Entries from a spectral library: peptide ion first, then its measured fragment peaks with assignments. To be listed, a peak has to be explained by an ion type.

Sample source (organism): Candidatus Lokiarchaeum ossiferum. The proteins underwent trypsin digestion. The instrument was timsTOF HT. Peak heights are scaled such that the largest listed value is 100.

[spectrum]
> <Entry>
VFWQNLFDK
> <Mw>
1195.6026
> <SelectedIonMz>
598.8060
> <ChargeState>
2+
467.2210(5) [y7-NH3^2]
522.2896(5) [y4]
542.2710(7) [WQNL internal]
561.2847(5) [b4]
619.3057(3) [y5-NH3]
636.3353(5) [y5]
747.3650(5) [y6-NH3]
764.3914(31) [y6]
788.4051(5) [b6]
933.4420(12) [y7-NH3]
950.4681(100) [y7]
1097.5330(15) [y8]
Estimated confidence: 99%

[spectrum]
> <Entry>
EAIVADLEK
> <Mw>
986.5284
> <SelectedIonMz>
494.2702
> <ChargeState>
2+
201.0874(10) [b2]
389.2361(10) [y3]
395.2283(24) [b4-H2O]
399.2256(3) [IVAD internal]
504.2643(12) [y4]
575.3034(31) [y5]
656.3583(13) [y6-H2O]
674.3708(100) [y6]
787.4573(14) [y7]
858.4876(3) [y8]
Estimated confidence: 99%

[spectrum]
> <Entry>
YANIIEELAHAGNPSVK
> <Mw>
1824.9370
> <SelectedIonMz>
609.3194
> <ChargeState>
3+
207.1103(13) [a2]
322.1902(10) [LAH internal]
349.1510(34) [b3]
603.6442(10) [precursor-NH3^3]
604.3152(25) [b11-H2O^2]
626.3190(13) [y12^2]
626.8201(14) [y12^2 iso1]
672.3705(9) [y7]
682.8589(100) [y13^2]
739.4055(13) [y14^2]
796.4229(40) [y15^2]
809.4342(11) [y8]
831.9364(21) [y16^2]
880.4695(20) [y9]
1122.5927(12) [y11]
Estimated confidence: 99%